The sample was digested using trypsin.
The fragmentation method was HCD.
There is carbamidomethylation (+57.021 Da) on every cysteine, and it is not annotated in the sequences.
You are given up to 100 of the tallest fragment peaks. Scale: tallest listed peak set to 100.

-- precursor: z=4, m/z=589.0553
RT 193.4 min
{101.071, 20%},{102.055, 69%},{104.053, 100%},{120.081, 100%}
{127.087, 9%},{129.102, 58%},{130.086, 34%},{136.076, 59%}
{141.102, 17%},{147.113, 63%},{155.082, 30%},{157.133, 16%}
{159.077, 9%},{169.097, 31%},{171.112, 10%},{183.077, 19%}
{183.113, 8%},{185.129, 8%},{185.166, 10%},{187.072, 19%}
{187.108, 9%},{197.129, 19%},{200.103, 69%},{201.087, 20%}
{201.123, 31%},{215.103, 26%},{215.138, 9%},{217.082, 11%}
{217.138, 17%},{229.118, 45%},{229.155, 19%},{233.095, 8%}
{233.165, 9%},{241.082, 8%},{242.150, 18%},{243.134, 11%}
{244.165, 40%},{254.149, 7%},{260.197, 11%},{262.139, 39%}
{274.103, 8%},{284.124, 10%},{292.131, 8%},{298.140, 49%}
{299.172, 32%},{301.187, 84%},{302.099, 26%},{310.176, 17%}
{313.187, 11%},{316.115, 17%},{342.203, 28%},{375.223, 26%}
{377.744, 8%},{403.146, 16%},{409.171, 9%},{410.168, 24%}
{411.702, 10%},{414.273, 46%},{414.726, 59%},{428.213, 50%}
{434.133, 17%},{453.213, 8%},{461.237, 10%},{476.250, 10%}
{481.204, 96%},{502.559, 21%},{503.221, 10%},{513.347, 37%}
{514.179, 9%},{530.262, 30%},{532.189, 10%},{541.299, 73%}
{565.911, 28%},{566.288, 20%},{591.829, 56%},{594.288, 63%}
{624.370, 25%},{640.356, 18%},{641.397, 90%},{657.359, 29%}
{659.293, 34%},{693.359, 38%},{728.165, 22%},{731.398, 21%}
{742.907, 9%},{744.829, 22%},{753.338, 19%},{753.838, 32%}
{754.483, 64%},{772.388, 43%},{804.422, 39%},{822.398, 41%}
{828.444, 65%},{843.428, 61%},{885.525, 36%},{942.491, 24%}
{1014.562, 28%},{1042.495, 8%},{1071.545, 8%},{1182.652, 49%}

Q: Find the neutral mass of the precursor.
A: 2352.192 Da; that is (m/z − 1.00728) times 4.

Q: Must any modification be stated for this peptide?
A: No.

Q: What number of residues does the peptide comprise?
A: 22 residues long.

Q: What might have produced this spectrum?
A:
1. AQVEIVTDGEEPAEMIQVLGPK (very high)

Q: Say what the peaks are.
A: 101.071 Imm-Q, 102.055 Imm-E, 104.053 Imm-M, 129.102 y1-18, 130.086 y1-17, 147.113 y1, 183.077 b2-17, 200.103 b2, 244.165 y2, 274.103 int. TDG, 298.140 int. EPA, 299.172 b3, 301.187 y3, 302.099 int. DGE, 316.115 int. GEE, 342.203 int. VEI, 377.744 y7(2+), 403.146 int. TDGE, 414.273 y4, 428.213 b4, 513.347 y5, 541.299 b5, 591.829 y11(2+), 624.370 y6-17, 641.397 y6, 754.483 y7, 885.525 y8, 1014.562 y9, 1042.495 b10, 1182.652 y11

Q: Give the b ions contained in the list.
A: b2, b3, b4, b5 and b10.

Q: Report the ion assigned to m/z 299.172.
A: m/z 299.172 represents b3, namely the first 3 residues (AQV), charge 1+.

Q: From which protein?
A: Macrophage-capping protein (CAPG, P40121), residues 206 to 227.